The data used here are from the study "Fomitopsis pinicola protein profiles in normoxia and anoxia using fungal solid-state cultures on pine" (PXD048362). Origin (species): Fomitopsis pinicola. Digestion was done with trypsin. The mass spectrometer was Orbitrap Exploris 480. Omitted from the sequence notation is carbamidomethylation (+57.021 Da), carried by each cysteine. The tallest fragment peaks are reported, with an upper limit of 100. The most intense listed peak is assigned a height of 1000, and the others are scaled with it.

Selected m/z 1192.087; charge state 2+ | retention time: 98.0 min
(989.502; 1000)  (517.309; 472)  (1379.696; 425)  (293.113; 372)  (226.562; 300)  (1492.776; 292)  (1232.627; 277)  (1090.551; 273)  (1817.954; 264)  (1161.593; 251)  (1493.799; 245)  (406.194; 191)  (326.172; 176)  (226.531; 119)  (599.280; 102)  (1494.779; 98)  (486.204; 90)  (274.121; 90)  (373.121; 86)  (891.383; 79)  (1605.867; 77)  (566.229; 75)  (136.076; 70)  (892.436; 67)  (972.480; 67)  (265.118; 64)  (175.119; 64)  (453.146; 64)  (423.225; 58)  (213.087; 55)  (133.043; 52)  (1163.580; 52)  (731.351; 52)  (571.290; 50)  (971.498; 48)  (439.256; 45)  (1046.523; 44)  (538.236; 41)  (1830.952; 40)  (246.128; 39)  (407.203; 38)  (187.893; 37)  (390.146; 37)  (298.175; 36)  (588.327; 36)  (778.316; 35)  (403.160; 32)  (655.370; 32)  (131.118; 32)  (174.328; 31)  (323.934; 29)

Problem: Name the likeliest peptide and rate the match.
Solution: YELCPDIIFAATPPYDGTLAR
Confidence: 99%

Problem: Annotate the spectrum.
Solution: 133.043 immonium C(cam), 136.076 immonium Y, 175.119 y1, 213.087 int PD, 246.128 int LC-CO, 265.118 a2, 274.121 int LC, 293.113 b2, 326.172 int PDI, 406.194 b3, 439.256 int PDII, 486.204 int LCPD, 517.309 y5, 538.236 a4, 566.229 b4, 778.316 b6, 891.383 b7, 971.498 y9-H2O, 972.480 y9-NH3, 989.502 y9, 1090.551 y10, 1161.593 y11, 1232.627 y12, 1379.696 y13, 1492.776 y14, 1605.867 y15, 1817.954 y17

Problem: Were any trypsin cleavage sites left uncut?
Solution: Zero.

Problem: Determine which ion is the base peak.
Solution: The ion at m/z 989.502 is y9, corresponding to the last 9 residues (PPYDGTLAR), charge 1+.

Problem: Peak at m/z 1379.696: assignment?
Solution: m/z 1379.696 = y13; the last 13 residues (FAATPPYDGTLAR), charge 1+.